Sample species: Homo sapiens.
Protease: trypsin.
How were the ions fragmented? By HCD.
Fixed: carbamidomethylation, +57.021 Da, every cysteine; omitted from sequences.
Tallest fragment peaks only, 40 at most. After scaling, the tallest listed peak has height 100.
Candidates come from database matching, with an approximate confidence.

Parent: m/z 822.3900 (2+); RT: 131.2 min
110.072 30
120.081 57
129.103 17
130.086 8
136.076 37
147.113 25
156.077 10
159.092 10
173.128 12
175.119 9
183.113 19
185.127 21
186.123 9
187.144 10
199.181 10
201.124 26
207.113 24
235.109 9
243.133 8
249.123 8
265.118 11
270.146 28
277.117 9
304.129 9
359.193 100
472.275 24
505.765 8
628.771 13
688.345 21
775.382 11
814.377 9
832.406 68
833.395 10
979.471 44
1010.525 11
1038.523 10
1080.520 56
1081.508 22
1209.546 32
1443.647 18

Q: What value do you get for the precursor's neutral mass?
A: Result 1642.765 Da; calc: (m/z − 1.00728) × 2.

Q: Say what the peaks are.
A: 120.081 (immonium F) | 129.103 (y1-H2O) | 130.086 (y1-NH3) | 147.113 (y1) | 173.128 (a2) | 183.113 (b2-H2O) | 201.124 (b2) | 207.113 (internal SF-CO) | 235.109 (internal SF) | 243.133 (internal Q(+0.98)L) | 249.123 (internal TF) | 270.146 (b3-H2O) | 277.117 (internal FE) | 359.193 (y3) | 472.275 (y4) | 688.345 (y6) | 775.382 (y7) | 832.406 (y8) | 979.471 (y9) | 1080.520 (y10) | 1209.546 (y11) | 1443.647 (y13)

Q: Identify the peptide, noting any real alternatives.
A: ISSFETFGSSQ(+0.98)LPDK
Reliability: 0.90